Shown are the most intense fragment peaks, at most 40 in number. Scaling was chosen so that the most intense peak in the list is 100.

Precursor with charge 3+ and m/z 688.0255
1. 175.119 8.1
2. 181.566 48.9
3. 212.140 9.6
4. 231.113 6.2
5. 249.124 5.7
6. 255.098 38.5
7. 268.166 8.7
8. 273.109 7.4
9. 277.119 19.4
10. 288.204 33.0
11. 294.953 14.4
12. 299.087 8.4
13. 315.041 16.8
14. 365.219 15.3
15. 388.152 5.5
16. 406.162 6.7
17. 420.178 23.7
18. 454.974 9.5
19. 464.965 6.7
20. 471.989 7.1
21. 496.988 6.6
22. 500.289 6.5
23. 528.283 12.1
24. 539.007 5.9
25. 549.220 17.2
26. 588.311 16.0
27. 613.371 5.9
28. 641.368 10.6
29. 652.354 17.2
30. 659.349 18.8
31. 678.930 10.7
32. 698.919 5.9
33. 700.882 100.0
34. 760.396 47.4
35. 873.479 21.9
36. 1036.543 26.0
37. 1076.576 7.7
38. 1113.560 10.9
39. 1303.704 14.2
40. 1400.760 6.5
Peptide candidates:
1) (ac)-TEFELPPK(ac)YITAANDLR - 0.99
Formula: C94H144N22O30; Error: +6.2 ppm; Intensity explained: 72%; Backbone bonds with an ion: 12 of 16; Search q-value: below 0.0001; Species: Saccharomyces cerevisiae; Stretches of unproven order: T1-E2, P7-K8, A13-D15
What each peak is: 175.119: y1; 288.204: y2; 588.311: y5; 659.349: y6; 760.396: y7; 873.479: y8; 1036.543: y9; 1303.704: y11; 652.354: y11²⁺; 1400.760: y12; 700.882: y12²⁺; 273.109: b2; 420.178: b3; 549.220: b4; 255.098: b2-H2O; 249.124: internal-EF-CO; 268.166: internal-PK(ac); 277.119: internal-EF; 365.219: internal-PPK(ac); 388.152: internal-EFE-H2O; 406.162: internal-EFE; 528.283: internal-PPK(ac)Y; 641.368: internal-PPK(ac)YI

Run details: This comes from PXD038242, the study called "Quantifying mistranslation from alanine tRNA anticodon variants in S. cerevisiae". Sample origin: Saccharomyces cerevisiae. Sample details: material: cells; medium: medium lacking leucine and uracil. The proteins had been digested by trypsin. The fragmentation method was HCD, and the measurements were made on Orbitrap Eclipse.